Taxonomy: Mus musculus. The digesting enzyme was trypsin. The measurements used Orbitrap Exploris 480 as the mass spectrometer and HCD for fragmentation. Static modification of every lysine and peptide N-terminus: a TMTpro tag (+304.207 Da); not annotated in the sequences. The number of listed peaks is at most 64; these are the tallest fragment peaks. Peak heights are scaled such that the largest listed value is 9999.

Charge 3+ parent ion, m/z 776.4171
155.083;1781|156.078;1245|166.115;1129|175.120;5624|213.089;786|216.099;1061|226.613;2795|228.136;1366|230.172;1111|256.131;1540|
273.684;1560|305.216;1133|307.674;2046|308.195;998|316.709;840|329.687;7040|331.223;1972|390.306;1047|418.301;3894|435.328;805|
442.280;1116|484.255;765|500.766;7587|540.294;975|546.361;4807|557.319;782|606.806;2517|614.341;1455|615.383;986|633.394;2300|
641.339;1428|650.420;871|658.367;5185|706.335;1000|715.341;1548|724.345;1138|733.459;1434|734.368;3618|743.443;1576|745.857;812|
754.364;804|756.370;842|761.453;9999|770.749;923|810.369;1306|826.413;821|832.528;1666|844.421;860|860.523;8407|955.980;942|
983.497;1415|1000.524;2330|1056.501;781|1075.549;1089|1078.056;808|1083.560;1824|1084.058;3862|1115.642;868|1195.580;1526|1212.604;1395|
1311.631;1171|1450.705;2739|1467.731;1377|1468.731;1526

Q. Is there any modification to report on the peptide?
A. Negative.

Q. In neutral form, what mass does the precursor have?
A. 2326.229 Da, from (m/z − 1.00728) × 3.

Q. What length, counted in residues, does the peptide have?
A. It has 19 residues.

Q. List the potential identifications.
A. LQSQVPGTPDAGVDTPERR
Probability: 99%

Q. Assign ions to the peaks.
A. 155.083 [internal PG]; 166.115 [y2++]; 175.120 [y1]; 213.089 [internal PD]; 216.099 [internal QS]; 228.136 [internal QV]; 256.131 [internal PGT]; 305.216 [cleaved tag]; 329.687 [y5++]; 331.223 [y2]; 390.306 [a1]; 418.301 [b1]; 484.255 [internal TPER]; 500.766 [y9++]; 540.294 [y4-NH3]; 546.361 [b2]; 557.319 [y4]; 606.806 [y11++]; 615.383 [b3-H2O]; 633.394 [b3]; 641.339 [y5-NH3]; 658.367 [y5]; 733.459 [a4]; 734.368 [y14++]; 743.443 [b4-H2O]; 756.370 [y6-NH3]; 761.453 [b4]; 770.749 [prec-NH3+++]; 832.528 [a5]; 860.523 [b5]; 983.497 [y9-NH3]; 1000.524 [y9]; 1115.642 [b8]; 1195.580 [y11-NH3]; 1212.604 [y11]; 1450.705 [y14-NH3]; 1467.731 [y14]; 1468.731 [y14 isotope]

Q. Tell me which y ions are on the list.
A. y1, y2, y4, y5, y9, y11 and y14.

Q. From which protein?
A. Zinc finger CCCH-type with G patch domain-containing protein (Zgpat, Q8VDM1), residues 402 to 420.